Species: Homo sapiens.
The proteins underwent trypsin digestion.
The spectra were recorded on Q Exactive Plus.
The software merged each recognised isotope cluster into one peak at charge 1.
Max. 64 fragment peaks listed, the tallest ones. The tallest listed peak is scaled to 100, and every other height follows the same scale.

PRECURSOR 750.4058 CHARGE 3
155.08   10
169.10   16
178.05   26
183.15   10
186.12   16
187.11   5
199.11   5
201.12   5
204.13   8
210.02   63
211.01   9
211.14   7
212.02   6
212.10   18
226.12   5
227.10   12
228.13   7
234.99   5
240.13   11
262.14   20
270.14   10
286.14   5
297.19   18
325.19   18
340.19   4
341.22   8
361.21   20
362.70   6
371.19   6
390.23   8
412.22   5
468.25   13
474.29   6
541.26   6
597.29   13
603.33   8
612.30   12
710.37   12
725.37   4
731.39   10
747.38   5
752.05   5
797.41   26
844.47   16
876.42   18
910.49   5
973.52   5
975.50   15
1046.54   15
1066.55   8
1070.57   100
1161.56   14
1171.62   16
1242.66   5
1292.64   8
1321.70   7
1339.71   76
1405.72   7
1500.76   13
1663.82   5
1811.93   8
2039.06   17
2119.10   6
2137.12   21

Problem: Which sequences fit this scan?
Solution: IPGGLSEAK[Carbamidomethyl]PATPEIQEIVDK - probable

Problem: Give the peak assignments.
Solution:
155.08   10 [int(PG)]
169.10   16 [int(PA)]
178.05   26 [?]
183.15   10 [a2+]
186.12   16 [?]
187.11   5 [?]
199.11   5 [int(TP)]
201.12   5 [int(LS)]
204.13   8 [?]
210.02   63 [?]
211.01   9 [?]
211.14   7 [b2+]
212.02   6 [?]
212.10   18 [int(PGG)]
226.12   5 [?]
227.10   12 [int(PE)]
228.13   7 [int(GGL)]
234.99   5 [?]
240.13   11 [?]
262.14   20 [y2+]
270.14   10 [int(PAT)]
286.14   5 [?]
297.19   18 [a4+]
325.19   18 [b4+]
340.19   4 [int(PEI)]
341.22   8 [?]
361.21   20 [y3+]
362.70   6 [?]
371.19   6 [int(EIQ)]
390.23   8 [?]
412.22   5 [int(PGGLS)]
468.25   13 [int(PEIQ)]
474.29   6 [y4+]
541.26   6 [int(PGGLSE)]
597.29   13 [int(PEIQE)]
603.33   8 [y5+]
612.30   12 [?]
710.37   12 [int(PEIQEI)]
725.37   4 [b8+]
731.39   10 [y6+]
747.38   5 [?]
752.05   5 [?]
797.41   26 [?]
844.47   16 [y7+]
876.42   18 [?]
910.49   5 [b9+]
973.52   5 [y8+]
975.50   15 [?]
1046.54   15 [?]
1066.55   8 [?]
1070.57   100 [y9+]
1161.56   14 [?]
1171.62   16 [y10+]
1242.66   5 [y11+]
1292.64   8 [?]
1321.70   7 [y12-H2O+]
1339.71   76 [y12+]
1405.72   7 [b14+]
1500.76   13 [?]
1663.82   5 [?]
1811.93   8 [y16+]
2039.06   17 [y19+]
2119.10   6 [y20-NH3+]
2137.12   21 [?]

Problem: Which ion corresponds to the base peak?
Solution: m/z 1070.57 is assigned as y9+, that is, the last 9 residues (PEIQEIVDK), charge 1+.

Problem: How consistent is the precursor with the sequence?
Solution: Theoretical m/z 750.4056; mass error +0.2 ppm.